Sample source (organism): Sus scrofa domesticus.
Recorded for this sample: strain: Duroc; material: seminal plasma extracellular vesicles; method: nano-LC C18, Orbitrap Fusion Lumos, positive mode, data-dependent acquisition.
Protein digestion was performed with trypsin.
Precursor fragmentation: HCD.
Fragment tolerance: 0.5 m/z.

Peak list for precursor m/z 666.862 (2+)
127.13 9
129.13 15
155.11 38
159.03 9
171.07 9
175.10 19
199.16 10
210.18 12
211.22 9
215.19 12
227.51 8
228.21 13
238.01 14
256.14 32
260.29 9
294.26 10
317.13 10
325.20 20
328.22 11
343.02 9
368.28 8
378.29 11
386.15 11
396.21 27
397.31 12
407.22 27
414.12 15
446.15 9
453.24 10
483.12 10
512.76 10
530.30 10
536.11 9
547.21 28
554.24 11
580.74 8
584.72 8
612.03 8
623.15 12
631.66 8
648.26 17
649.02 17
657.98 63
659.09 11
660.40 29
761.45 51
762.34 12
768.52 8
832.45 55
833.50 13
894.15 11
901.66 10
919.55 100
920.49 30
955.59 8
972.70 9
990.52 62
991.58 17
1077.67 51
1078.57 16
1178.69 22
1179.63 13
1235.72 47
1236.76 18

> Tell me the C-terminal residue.
Residue: arginine (R).

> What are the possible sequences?
PGTSASATLTGLTR
ID confidence: confident, 99%

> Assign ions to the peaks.
127.13: a2 | 155.11: b2 | 175.10: y1 | 228.21: a3 | 256.14: b3 | 325.20: b4-H2O | 343.02: b4 | 386.15: a5 | 396.21: b5-H2O | 414.12: b5 | 446.15: y4 | 483.12: b6-H2O | 530.30: y5-NH3 or y11-H2O^2 | 547.21: y5 | 554.24: b7-H2O | 657.98: prec-H2O^2 | 660.40: y6 | 761.45: y7 | 762.34: y7 isotope | 832.45: y8 | 833.50: y8 isotope | 919.55: y9 | 920.49: y9 isotope | 990.52: y10 | 991.58: y10 isotope | 1077.67: y11 | 1078.57: y11 isotope | 1178.69: y12 | 1179.63: y12 isotope | 1235.72: y13 | 1236.76: y13 isotope

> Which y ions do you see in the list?
y1, y4, y5, y6, y7, y8, y9, y10, y11, y12 and y13.

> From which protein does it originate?
Fibronectin (FN1, A0A8D1VDG8), residues 2243 to 2256; number of other genes with the same peptide: 11.

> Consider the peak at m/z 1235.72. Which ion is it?
m/z 1235.72 is assigned as y13, that is, the last 13 residues (GTSASATLTGLTR), charge 1+.

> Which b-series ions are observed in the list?
b2, b3, b4 and b5.